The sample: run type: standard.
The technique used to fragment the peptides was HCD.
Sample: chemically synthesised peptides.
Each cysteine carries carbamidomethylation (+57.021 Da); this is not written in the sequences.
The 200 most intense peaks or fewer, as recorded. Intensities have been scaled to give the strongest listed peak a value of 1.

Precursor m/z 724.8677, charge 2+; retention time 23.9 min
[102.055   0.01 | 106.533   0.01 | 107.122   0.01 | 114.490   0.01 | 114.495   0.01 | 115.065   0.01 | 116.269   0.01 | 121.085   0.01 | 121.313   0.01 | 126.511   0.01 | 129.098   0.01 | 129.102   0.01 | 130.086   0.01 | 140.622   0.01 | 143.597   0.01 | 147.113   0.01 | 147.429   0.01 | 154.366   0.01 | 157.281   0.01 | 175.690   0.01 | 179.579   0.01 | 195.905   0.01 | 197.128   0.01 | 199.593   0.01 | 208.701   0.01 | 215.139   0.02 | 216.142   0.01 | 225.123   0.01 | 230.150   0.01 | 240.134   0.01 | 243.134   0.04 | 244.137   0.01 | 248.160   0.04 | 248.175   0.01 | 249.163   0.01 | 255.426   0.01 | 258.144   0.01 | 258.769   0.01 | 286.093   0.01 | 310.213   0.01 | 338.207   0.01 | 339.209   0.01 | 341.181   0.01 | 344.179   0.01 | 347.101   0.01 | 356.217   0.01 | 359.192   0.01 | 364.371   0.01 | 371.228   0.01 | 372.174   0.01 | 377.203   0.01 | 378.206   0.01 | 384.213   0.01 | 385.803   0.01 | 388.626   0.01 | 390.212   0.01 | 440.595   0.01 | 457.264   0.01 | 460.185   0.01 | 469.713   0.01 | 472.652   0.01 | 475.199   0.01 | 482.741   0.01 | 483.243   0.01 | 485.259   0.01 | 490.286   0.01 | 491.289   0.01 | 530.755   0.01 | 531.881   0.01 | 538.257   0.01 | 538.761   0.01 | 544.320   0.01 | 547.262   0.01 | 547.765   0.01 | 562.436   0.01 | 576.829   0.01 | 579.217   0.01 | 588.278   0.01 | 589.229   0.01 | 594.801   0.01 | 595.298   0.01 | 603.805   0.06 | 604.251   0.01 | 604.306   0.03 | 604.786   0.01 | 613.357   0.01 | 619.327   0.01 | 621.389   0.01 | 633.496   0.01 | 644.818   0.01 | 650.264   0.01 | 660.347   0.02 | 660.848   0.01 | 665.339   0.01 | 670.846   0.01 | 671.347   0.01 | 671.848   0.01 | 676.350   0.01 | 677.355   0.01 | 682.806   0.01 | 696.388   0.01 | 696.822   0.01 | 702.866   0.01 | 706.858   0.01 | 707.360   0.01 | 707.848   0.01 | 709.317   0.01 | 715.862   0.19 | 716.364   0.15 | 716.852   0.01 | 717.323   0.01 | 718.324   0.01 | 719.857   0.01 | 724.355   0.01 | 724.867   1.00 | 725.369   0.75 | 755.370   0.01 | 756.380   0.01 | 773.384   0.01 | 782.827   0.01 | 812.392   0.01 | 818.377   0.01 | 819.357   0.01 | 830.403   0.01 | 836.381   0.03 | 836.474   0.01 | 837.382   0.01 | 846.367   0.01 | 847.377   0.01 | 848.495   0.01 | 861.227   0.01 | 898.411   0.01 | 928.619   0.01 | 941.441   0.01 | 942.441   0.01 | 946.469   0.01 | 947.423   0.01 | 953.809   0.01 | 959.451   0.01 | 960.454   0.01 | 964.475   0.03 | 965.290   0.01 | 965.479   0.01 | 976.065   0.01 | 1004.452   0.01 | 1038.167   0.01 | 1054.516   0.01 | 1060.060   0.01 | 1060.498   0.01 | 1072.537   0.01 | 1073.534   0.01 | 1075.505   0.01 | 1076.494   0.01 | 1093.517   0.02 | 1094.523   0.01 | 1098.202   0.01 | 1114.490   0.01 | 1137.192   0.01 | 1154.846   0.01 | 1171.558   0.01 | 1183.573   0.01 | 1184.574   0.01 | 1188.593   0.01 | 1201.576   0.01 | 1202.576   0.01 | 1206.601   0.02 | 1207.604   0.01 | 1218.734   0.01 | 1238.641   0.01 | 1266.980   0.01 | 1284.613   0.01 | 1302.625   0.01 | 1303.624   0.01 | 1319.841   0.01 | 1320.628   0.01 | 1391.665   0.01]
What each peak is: 147.113 = y1; 248.160 = y2; 377.203 = y3; 490.286 = y4; 619.327 = y5; 676.350 = y6; 836.381 = y7; 964.475 = y8; 482.741 = y8++; 1093.517 = y9; 547.262 = y9++; 1206.601 = y10; 603.805 = y10++; 660.347 = y11++; 243.134 = b2; 356.217 = b3; 485.259 = b4; 613.357 = b5; 773.384 = b6; 830.403 = b7; 959.451 = b8; 1072.537 = b9; 1201.576 = b10; 1302.625 = b11; 129.102 = y1-H2O; 130.086 = y1-NH3; 230.150 = y2-H2O; 359.192 = y3-H2O; 818.377 = y7-H2O; 819.357 = y7-NH3; 946.469 = y8-H2O; 1075.505 = y9-H2O; 1076.494 = y9-NH3; 538.257 = y9-H2O++; 1188.593 = y10-H2O; 594.801 = y10-H2O++; 225.123 = b2-H2O; 338.207 = b3-H2O; 755.370 = b6-H2O; 812.392 = b7-H2O; 941.441 = b8-H2O; 1054.516 = b9-H2O; 1183.573 = b10-H2O; 1284.613 = b11-H2O; 102.055 = a1; 215.139 = a2; 457.264 = a4; 715.862 = parent-H2O++; 724.867 = parent++; 240.134 = EK-H2O internal; 258.144 = EK internal; 344.179 = LET internal; 347.101 = CGE internal; 371.228 = LEK internal; 372.174 = ELE internal; 460.185 = CGEL internal; 475.199 = EKCG internal; 216.142 = a2 iso1; 244.137 = b2 iso1; 249.163 = y2 iso1; 339.209 = b3-H2O iso1; 378.206 = y3 iso1; 483.243 = y8++ iso1; 491.289 = y4 iso1; 538.761 = y9-H2O++ iso1; 547.765 = y9++ iso1; 595.298 = y10-H2O++ iso1; 604.306 = y10++ iso1; 660.848 = y11++ iso1; 677.355 = y6 iso1; 716.364 = parent-H2O++ iso1; 725.369 = parent++ iso1; 756.380 = b6-H2O iso1; 837.382 = y7 iso1; 942.441 = b8-H2O iso1; 960.454 = b8 iso1; 965.479 = y8 iso1; 1073.534 = b9 iso1; 1094.523 = y9 iso1; 1184.574 = b10-H2O iso1; 1202.576 = b10 iso1; 1207.604 = y10 iso1; 1303.624 = b11 iso1
What it could be:
1) EILEKCGELETK: 99%
Explained intensity: 95% | Observed mass: 1447.721 Da